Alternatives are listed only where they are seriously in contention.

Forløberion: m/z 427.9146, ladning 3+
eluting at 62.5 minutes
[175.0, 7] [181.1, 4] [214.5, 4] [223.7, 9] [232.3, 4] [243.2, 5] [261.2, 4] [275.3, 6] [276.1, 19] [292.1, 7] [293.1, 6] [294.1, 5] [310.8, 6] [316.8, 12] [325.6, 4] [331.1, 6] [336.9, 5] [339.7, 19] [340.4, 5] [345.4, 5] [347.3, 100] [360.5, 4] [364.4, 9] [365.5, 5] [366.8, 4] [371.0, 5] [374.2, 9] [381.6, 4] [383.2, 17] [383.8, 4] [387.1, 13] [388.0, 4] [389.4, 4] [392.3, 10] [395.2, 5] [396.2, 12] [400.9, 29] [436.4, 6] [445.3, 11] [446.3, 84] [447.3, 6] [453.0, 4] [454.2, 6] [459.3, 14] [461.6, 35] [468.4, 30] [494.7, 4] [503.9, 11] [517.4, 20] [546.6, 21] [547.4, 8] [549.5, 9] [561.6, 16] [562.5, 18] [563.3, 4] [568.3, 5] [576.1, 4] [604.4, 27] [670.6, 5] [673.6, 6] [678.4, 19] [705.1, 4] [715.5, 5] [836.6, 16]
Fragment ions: y4^2 at 223.7 | y2 at 276.1 | b6^2 at 339.7 | y3 at 347.3 | b7-H2O^2 at 374.2 | b7^2 at 383.2 | b4 at 436.4 | y4 at 446.3 | y4 isotope at 447.3 | b9-H2O^2 at 459.3 | b9^2 at 468.4 | b10^2 at 503.9 | y5 at 517.4 | b5 at 549.5 | y6 at 604.4 | b6 at 678.4 | b8 at 836.6
Candidate peptides:
- KHGLLESAVATR, near certain, 99%
Modifications: none
Formula: C55H96N18O17
Cleavages seen: 7 of 11
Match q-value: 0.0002
Taxon: Bos taurus
Measured neutral mass: 1280.722 Da

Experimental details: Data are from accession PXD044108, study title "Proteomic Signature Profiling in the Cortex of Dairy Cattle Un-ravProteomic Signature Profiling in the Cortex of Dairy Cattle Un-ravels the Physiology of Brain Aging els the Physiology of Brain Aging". The sample material stems from Bos taurus. Sample details: material: brain cortex; health: healthy; treatment: aged (16-24 years). Digestion: trypsin. Instrument used: LTQ Orbitrap. Fragmentation used: CID. The fragment scans are low resolution (about ±0.5 m/z).